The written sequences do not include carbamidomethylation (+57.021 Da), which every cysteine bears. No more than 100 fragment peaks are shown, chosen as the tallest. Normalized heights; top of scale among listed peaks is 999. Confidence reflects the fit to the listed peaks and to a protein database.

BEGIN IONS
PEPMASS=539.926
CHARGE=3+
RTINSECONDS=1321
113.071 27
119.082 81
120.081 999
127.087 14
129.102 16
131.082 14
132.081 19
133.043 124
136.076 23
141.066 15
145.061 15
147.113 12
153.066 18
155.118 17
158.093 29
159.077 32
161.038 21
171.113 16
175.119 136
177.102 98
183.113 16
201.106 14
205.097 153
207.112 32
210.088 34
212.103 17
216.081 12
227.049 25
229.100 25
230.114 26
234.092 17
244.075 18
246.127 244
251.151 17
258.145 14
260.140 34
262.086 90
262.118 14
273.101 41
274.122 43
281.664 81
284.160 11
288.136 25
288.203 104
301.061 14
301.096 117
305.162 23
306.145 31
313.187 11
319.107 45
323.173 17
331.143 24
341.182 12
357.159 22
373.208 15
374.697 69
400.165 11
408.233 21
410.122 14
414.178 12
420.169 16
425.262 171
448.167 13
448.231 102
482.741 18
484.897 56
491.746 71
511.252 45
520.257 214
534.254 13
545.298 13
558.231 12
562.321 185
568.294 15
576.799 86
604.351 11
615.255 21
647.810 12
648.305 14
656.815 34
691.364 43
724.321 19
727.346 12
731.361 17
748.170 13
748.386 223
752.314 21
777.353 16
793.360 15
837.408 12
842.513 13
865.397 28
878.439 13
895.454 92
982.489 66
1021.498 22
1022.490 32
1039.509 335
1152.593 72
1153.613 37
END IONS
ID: FGTCIGSFGEHHLR
How sure: high
Next best: none found
Modifications: only the fixed ones; Molecular formula: C71H104N22O20S; Calculated monoisotopic mass: 1616.7518 Da; Intensity explained: 81%; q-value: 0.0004; From protein: Rhoptry-associated protein 1 (PF3D7_1410400, Q8ILZ1); Order taken from the database: F1-G2
Peak annotations: {"y1+": 175.119, "y2+": 288.203, "y3+": 425.262, "y4+": 562.321, "y4++": 281.664, "y5+": 691.364, "y6+": 748.386, "y6++": 374.697, "y7+": 895.454, "y7++": 448.231, "y8+": 982.489, "y8++": 491.746, "y9+": 1039.509, "y9++": 520.257, "y10+": 1152.593, "y10++": 576.799, "y11++": 656.815, "b2+": 205.097, "b3+": 306.145, "y1-NH3+": 158.093, "y3-NH3+": 408.233, "y4-NH3+": 545.298, "y6-NH3+": 731.361, "y8-H2O++": 482.741, "y9-H2O+": 1021.498, "y9-NH3+": 1022.490, "y9-H2O++": 511.252, "y11-H2O++": 647.810, "y11-NH3++": 648.305, "b3-H2O+": 288.136, "b4-H2O+": 448.167, "a2+": 177.102, "precursor-NH3+++": 534.254, "int GT-CO": 131.082, "int GT-H2O": 141.066, "int GS": 145.061, "int GT": 159.077, "int IG": 171.113, "int TC-CO": 234.092, "int TC-H2O": 244.075, "int CI-CO": 246.127, "int HL": 251.151, "int IGS": 258.145, "int TC": 262.086, "int CI": 274.122, "int GTC-H2O": 301.096, "int GTC": 319.107, "int CIG": 331.143, "F immonium": 120.081, "C(cam) immonium": 133.043}

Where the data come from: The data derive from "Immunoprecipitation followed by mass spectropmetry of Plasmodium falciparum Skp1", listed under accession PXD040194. Sample: Plasmodium falciparum 3D7. Digestion enzyme: trypsin. Instrument: Q Exactive HF, HCD.